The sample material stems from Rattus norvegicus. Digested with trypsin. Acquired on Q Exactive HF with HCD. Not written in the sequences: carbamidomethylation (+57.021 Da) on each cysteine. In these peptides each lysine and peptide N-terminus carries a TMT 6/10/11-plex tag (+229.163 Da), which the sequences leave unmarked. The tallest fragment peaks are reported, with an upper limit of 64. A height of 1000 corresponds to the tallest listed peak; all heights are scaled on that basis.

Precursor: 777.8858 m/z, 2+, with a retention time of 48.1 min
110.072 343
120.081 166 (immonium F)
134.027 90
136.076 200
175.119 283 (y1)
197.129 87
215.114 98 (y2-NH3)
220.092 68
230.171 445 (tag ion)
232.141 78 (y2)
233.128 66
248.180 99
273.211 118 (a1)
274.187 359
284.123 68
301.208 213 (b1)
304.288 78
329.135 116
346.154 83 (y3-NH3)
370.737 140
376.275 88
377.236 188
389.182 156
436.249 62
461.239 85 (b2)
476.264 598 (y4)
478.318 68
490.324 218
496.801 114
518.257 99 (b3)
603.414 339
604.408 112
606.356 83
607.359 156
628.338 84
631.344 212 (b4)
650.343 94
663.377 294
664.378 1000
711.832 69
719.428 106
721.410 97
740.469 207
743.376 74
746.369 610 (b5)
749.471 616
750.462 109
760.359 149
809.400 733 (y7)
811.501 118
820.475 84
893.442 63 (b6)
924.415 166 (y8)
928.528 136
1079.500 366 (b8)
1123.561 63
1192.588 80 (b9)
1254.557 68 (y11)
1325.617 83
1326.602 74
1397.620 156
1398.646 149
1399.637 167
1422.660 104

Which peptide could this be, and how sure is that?
ACGLN[Deamidated]FADLMGR
Assignment confidence: almost certain, 99%

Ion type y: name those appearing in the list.
y1, y2, y4, y7, y8 and y11.

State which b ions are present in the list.
b1, b2, b3, b4, b5, b6, b8 and b9.

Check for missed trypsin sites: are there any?
No missed sites.